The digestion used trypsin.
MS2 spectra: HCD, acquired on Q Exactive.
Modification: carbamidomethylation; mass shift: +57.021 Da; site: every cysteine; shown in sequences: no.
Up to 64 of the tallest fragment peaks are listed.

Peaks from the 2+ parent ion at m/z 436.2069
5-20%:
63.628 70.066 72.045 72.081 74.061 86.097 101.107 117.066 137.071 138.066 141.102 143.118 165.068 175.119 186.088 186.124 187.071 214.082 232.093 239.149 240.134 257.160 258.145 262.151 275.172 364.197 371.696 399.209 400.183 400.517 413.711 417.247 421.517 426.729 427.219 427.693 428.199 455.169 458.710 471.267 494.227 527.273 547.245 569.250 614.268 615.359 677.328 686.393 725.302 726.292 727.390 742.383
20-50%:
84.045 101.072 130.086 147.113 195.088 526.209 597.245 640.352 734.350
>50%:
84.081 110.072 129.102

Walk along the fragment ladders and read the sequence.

The precursor sits at m/z 436.2069 with charge 2+, so the neutral mass is 870.399 Da.

Here is the y series, read from the C-terminus and starting from water plus a proton (19.018):
y1 147.113: +128.095 = K
y2 275.172: +128.059 = Q
y4 417.247: +142.075 = a gap consistent with A + A
y6 677.328: +260.081 = a gap (could be E + M, in either order)
y7 734.350: +57.022 = G
From the last y ion to the whole peptide (MH+): 137.06 = H

The b series goes from the N-terminus, and its starting value is a proton (1.007):
b2 195.088: +194.081 = a gap (could be G + H, in either order)
b4 455.169: +260.081 = a gap (could be E + M, in either order)
b5 526.209: +71.040 = A
b6 597.245: +71.036 = A
b7 725.302: +128.057 = Q
What is left from the last b ion to MH+ less water: 128.09 = K

Result: HG(260.081 Da)AAQK, incomplete where a mass is shown.

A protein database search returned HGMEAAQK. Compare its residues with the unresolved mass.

ME accounts for the 260.081 gap (calc. 260.083).
Peptide mass: 870.402 Da (calculated).

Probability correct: 0.99
Fragment annotation:
84.045	imm E-H2O
84.081	imm K-NH3
101.072	imm Q
101.107	imm K
110.072	imm H
129.102	y_1-H2O
130.086	y_1-NH3
147.113	y_1
195.088	b_2
257.160	y_2-H2O
258.145	y_2-NH3
275.172	y_2
400.183	internal EAAQ
417.247	y_4
427.693	parent-NH3++
428.199	parent-NH3++ iso1
455.169	b_4
526.209	b_5
569.250	a_6
597.245	b_6
677.328	y_6
725.302	b_7
734.350	y_7